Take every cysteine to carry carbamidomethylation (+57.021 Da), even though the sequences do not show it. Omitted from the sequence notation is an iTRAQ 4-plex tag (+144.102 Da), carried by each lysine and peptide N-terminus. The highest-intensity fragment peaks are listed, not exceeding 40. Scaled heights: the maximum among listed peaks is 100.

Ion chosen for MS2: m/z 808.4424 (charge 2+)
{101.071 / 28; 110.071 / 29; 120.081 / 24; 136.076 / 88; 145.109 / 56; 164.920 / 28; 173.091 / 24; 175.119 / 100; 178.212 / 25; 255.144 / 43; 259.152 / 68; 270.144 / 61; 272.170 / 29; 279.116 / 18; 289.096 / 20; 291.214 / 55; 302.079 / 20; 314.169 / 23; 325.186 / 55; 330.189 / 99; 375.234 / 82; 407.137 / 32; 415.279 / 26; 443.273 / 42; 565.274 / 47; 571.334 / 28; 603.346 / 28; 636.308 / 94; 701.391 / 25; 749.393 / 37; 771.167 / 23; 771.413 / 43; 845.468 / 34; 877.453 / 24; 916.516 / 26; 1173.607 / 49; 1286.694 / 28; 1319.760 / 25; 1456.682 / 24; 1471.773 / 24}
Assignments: y1 +R (175.119), y3 +SI (375.234), y5 +LD (603.346), y7 +LE (845.468), y8 +A (916.516), y10 +QE (1173.607), y11 +I (1286.694), b1 +N (259.152), b2 +A (330.189), b3 +I (443.273), b4 +Q (571.334), b6 +EA (771.413), a3 (415.279), internal EAL (314.169), Q immonium (101.071), whole tag (145.109)
Possible sequences: {"NAIQEALELDSIR": 0.99}
Mods: only the fixed ones | Theoretical neutral mass: 1614.8699 Da | Precursor error: +0.2 ppm | Taxon: Mus musculus | Cleavage: one end was not made by the enzyme

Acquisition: The sample analysed here came from Mus musculus. Conditions of this sample: material: sperm; itraq mix: Cmtm4 knockout and wild type. The protease used was trypsin. What were the spectra measured on? Q Exactive.